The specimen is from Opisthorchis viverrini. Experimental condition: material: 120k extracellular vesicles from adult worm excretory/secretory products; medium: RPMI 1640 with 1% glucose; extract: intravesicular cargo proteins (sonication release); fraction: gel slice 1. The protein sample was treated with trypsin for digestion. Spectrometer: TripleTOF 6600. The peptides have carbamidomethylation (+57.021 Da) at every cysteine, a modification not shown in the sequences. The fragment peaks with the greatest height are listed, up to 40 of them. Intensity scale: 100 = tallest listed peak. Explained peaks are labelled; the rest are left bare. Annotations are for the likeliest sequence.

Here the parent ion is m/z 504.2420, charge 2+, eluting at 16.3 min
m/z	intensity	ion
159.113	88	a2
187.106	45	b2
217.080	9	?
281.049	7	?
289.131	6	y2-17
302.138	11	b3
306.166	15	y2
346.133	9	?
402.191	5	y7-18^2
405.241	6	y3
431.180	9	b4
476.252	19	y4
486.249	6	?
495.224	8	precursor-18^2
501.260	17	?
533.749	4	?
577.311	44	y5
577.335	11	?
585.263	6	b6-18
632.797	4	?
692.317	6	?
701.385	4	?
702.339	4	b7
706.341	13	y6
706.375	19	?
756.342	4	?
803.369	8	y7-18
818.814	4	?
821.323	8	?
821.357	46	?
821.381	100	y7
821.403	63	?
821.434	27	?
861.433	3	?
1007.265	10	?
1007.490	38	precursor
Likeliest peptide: SVDETAVMR
Confidence in the match: almost certain, 99%
Chemical formula: C40H70N12O16S
Mass error: -5.8 ppm
Explained intensity: 62%
Bond coverage: 6 of 8
Protein match: ABC transporter, ATP-binding protein (T265_13344, A0A075A1W2)
Residues: 812-820
Taxon: Opisthorchis viverrini
Residues whose order the peaks leave open: S1-V2, M8-R9